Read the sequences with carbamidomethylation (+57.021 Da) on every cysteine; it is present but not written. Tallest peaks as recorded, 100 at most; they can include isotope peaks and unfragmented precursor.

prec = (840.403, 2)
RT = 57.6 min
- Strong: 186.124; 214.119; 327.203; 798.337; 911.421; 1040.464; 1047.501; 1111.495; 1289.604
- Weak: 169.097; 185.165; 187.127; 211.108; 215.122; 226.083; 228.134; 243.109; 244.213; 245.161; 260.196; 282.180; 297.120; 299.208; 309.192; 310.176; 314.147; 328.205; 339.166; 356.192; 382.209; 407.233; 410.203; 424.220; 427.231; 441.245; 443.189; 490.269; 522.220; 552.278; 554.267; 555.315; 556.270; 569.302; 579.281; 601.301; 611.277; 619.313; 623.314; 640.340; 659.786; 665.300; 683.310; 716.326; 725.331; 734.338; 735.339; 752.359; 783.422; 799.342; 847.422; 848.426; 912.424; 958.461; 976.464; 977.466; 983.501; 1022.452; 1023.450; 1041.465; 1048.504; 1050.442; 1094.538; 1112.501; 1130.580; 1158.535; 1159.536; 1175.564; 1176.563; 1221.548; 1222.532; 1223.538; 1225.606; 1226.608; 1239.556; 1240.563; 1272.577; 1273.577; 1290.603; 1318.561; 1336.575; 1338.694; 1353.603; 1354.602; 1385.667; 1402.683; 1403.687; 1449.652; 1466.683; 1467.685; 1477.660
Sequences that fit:
#1 NVLNQAELDEM[Oxidation]M[Oxidation]IK (prob. 99%)
Modified residues: oxidation on M11 and oxidation on M12 | Formula: C69H118N18O26S2 | Theoretical neutral mass: 1678.7906 Da | Matched intensity: 85% | Bond coverage: 11 of 13 | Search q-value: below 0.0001 | Protein's organism: Entamoeba histolytica | Observed mass: 1678.791 Da
Assignments:
260.196  y2
407.233  y3
554.267  y4
683.310  y5
798.337  y6
911.421  y7
1040.464  y8
1111.495  y9
1239.556  y10
1353.603  y11
1466.683  y12
214.119  b2
327.203  b3
441.245  b4
569.302  b5
640.340  b6
490.269  y4-64
619.313  y5-64
665.300  y5-18
734.338  y6-64
847.422  y7-64
976.464  y8-64
1022.452  y8-18
1047.501  y9-64
1175.564  y10-64
1221.548  y10-18
1222.532  y10-17
611.277  y10-18^2
1289.604  y11-64
1336.575  y11-17
1402.683  y12-64
1449.652  y12-17
725.331  y12-17^2
309.192  b3-18
310.176  b3-17
424.220  b4-17
552.278  b5-17
623.314  b6-17
752.359  b7-17
186.124  a2
299.208  a3
228.134  int(LN)
243.109  int(NQ)
314.147  int(NQA)
356.192  int(LNQ)
427.231  int(LNQA)
443.189  int(NQAE)
187.127  a2 iso1
215.122  b2 iso1
328.205  b3 iso1
735.339  y6-64 iso1
799.342  y6 iso1
848.426  y7-64 iso1
912.424  y7 iso1
977.466  y8-64 iso1
1023.450  y8-18 iso1
1041.465  y8 iso1
1048.504  y9-64 iso1
1112.501  y9 iso1
1176.563  y10-64 iso1
1223.538  y10-17 iso1
1240.563  y10 iso1
1290.603  y11-64 iso1
1354.602  y11 iso1
1403.687  y12-64 iso1
1467.685  y12 iso1

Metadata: Sample organism: Entamoeba histolytica HM-1:IMSS. Conditions of this sample: strain: HM-1:IMSS; material: trophozoites; genotype: empty vector (pEhEx-HA mock); treatment: DSP crosslinking; medium: BIS medium; extract: anti-HA co-immunoprecipitation eluate. Digest: trypsin. The spectra were recorded on Orbitrap Fusion Lumos.